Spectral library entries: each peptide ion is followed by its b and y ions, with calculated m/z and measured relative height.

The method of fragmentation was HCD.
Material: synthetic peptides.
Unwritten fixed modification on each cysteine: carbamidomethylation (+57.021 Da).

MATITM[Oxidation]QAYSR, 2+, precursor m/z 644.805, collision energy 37
175.119  36.4 (y1)
203.085  90.2 (b2)
262.151  29.6 (y2)
304.133  84.0 (b3)
386.176  5.3 (y6²⁺)
425.214  41.8 (y3)
436.700  10.3 (y7²⁺)
496.251  48.9 (y4)
518.264  1.8 (b5)
624.310  71.2 (y5)
771.345  33.3 (y6)
872.393  100.0 (y7)
985.477  22.2 (y8)
1086.525  15.2 (y9)
1157.562  5.8 (y10)

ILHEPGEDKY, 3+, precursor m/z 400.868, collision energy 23
182.081  5.8 (y1)
182.621  0.3 (b3²⁺)
213.105  0.3 (y3²⁺)
227.175  1.8 (b2)
247.142  5.2 (b4²⁺)
277.626  0.5 (y4²⁺)
295.668  3.3 (b5²⁺)
310.176  5.9 (y2)
324.179  5.5 (b6²⁺)
354.664  19.7 (y6²⁺)
364.234  8.9 (b3)
388.701  3.8 (b7²⁺)
419.185  0.3 (y7²⁺)
425.203  11.3 (y3)
446.214  1.2 (b8²⁺)
487.714  22.0 (y8²⁺)
493.277  12.6 (b4)
510.261  1.7 (b9²⁺)
544.256  100.0 (y9²⁺)
554.246  7.9 (y4)
590.330  0.2 (b5)
611.267  10.5 (y5)
647.351  3.2 (b6)
708.320  14.0 (y6)
776.394  0.8 (b7)
837.362  5.2 (y7)
891.421  1.4 (b8)

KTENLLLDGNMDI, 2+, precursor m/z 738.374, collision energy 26
132.102  28.0 (y1)
230.150  2.1 (b2)
247.129  34.0 (y2)
359.193  2.9 (b3)
378.169  8.7 (y3)
473.235  100.0 (b4)
492.772  17.3 (b9²⁺)
549.793  19.0 (b10²⁺)
586.320  21.7 (b5)
615.313  15.9 (b11²⁺)
699.404  33.8 (b6)
777.345  12.4 (y7)
812.488  37.6 (b7)
890.429  4.3 (y8)
927.515  19.9 (b8)
984.536  9.5 (b9)
1098.579  24.1 (b10)
1117.556  3.9 (y10)
1229.620  14.2 (b11)
1246.598  7.5 (y11)
1344.646  7.0 (b12)

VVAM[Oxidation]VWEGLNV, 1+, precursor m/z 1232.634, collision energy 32
199.144  13.7 (b2)
232.129  13.4 (y2)
270.181  28.3 (b3)
417.217  100.0 (b4)
516.285  49.6 (b5)
702.364  16.0 (b6)
717.357  15.0 (y6)

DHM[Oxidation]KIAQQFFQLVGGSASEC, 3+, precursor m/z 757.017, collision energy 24
179.048  100.0 (y1)
253.093  7.2 (b2)
308.091  19.4 (y2)
395.123  16.6 (y3)
420.705  4.3 (b7²⁺)
466.160  4.2 (y4)
484.735  3.3 (b8²⁺)
558.269  6.3 (b9²⁺)
631.803  5.4 (b10²⁺)
641.308  3.8 (b5)
667.235  22.9 (y7)
695.832  22.5 (b11²⁺)
712.345  4.6 (b6)
752.374  46.8 (b12²⁺)
766.304  6.9 (y8)
801.909  39.3 (b13²⁺)
830.419  11.7 (b14²⁺)
858.930  12.3 (b15²⁺)
902.446  9.2 (b16²⁺)
937.965  12.1 (b17²⁺)
981.481  13.4 (b18²⁺)
1046.002  37.7 (b19²⁺)

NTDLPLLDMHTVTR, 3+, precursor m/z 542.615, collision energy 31
175.119  2.8 (y1)
216.098  5.1 (b2)
276.167  0.3 (y2)
307.174  0.4 (y5²⁺)
331.125  1.9 (b3)
372.695  1.3 (y6²⁺)
375.235  0.7 (y3)
430.208  0.8 (y7²⁺)
444.209  0.2 (b4)
476.283  2.2 (y4)
486.750  2.4 (y8²⁺)
543.292  100.0 (y9²⁺)
591.819  15.9 (y10²⁺)
613.342  2.1 (y5)
648.361  2.4 (y11²⁺)
705.874  1.4 (y12²⁺)
744.382  1.8 (y6)
756.398  0.7 (y13²⁺)
859.409  3.3 (y7)
972.493  3.3 (y8)
1085.577  1.3 (y9)
1182.630  0.9 (y10)

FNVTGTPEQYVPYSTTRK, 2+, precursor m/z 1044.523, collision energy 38
262.119  89.1 (b2)
303.214  1.5 (y2)
361.187  14.1 (b3)
404.262  2.1 (y3)
462.235  4.7 (b4)
505.309  3.8 (y4)
592.341  5.3 (y5)
620.304  6.5 (b6)
734.875  1.6 (y12²⁺)
755.405  4.0 (y6)
852.457  100.0 (y7)
951.526  18.0 (y8)
1114.589  18.0 (y9)
1242.648  9.5 (y10)
1371.690  2.4 (y11)
1468.743  30.4 (y12)
1626.812  4.0 (y14)

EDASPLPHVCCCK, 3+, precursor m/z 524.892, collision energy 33
147.113  6.5 (y1)
245.077  7.8 (b2)
307.143  3.1 (y2)
316.114  2.0 (b3)
363.640  0.6 (y5²⁺)
432.170  19.8 (y6²⁺)
467.174  2.2 (y3)
480.696  100.0 (y7²⁺)
537.238  9.3 (y8²⁺)
585.764  28.7 (y9²⁺)
627.205  12.6 (y4)
629.280  13.2 (y10²⁺)
664.799  2.6 (y11²⁺)
722.312  1.6 (y12²⁺)
726.273  15.4 (y5)
863.332  6.4 (y6)
960.385  37.0 (y7)
1073.469  1.5 (y8)
1170.522  0.9 (y9)

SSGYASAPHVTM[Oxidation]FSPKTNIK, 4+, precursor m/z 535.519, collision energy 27
147.113  28.8 (y1)
175.071  36.7 (b2)
232.093  6.6 (b3)
350.721  10.9 (y6²⁺)
473.587  6.2 (y12³⁺)
505.938  29.9 (y13³⁺)
529.617  15.8 (y14³⁺)
558.628  20.3 (y15³⁺)
582.307  91.0 (y16³⁺)
591.813  6.3 (y10²⁺)
636.661  42.9 (y17³⁺)
641.347  12.2 (y11²⁺)
655.668  100.0 (y18³⁺)
684.679  10.5 (y19³⁺)
700.435  54.2 (y6)
709.877  11.0 (y12²⁺)
758.403  48.3 (y13²⁺)
793.922  8.9 (y14²⁺)
837.438  25.4 (y15²⁺)
872.956  30.4 (y16²⁺)

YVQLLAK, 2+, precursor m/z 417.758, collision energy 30
147.113  100.0 (y1)
263.139  40.0 (b2)
331.234  21.8 (y3)
444.318  20.5 (y4)
572.377  95.8 (y5)
671.445  33.7 (y6)

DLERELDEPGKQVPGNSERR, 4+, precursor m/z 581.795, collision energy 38
166.114  22.4 (y2²⁺)
175.119  91.3 (y1)
229.118  17.9 (b2)
331.220  14.6 (y2)
390.883  6.7 (y10³⁺)
408.210  100.0 (y7²⁺)
409.890  6.6 (y11³⁺)
442.241  61.6 (y12³⁺)
457.744  37.8 (y8²⁺)
514.262  15.1 (b4)
521.773  57.6 (y9²⁺)
547.295  6.0 (y4)
585.821  29.0 (y10²⁺)
614.331  89.5 (y11²⁺)
643.305  35.2 (b5)
662.858  66.7 (y12²⁺)
705.847  10.5 (b12²⁺)
718.359  16.2 (y6)
755.381  17.9 (b13²⁺)
756.389  27.9 (b6)
815.412  31.5 (y7)
871.416  98.6 (b7)
1000.458  47.5 (b8)
1154.532  7.7 (b10)

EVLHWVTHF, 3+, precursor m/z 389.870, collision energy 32
166.086  49.1 (y1)
303.145  99.9 (y2)
404.193  67.6 (y3)
413.703  100.0 (y6²⁺)
503.261  31.3 (y4)
689.341  72.6 (y5)

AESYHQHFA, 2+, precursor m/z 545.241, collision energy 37
201.087  100.0 (b2)
237.123  54.5 (y2)
288.119  29.8 (b3)
320.154  19.1 (y5²⁺)
374.182  65.3 (y3)
401.685  6.1 (y6²⁺)
427.183  8.9 (b7²⁺)
445.201  11.5 (y7²⁺)
500.717  17.6 (b8²⁺)
502.241  15.9 (y4)
588.241  20.4 (b5)
639.300  37.9 (y5)
716.300  38.4 (b6)
802.363  11.3 (y6)
853.359  25.2 (b7)
889.395  24.1 (y7)

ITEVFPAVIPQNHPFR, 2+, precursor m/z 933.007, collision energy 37
175.119  7.2 (y1)
215.139  16.5 (b2)
344.182  17.8 (b3)
419.240  12.2 (y3)
443.250  6.4 (b4)
504.772  1.7 (y8²⁺)
556.299  7.1 (y4)
670.342  1.7 (y5)
857.477  5.0 (b8)
895.453  64.6 (y7)
1008.537  16.8 (y8)
1107.606  8.0 (y9)
1178.643  9.0 (y10)
1275.696  100.0 (y11)
1422.764  19.1 (y12)
1521.833  4.1 (y13)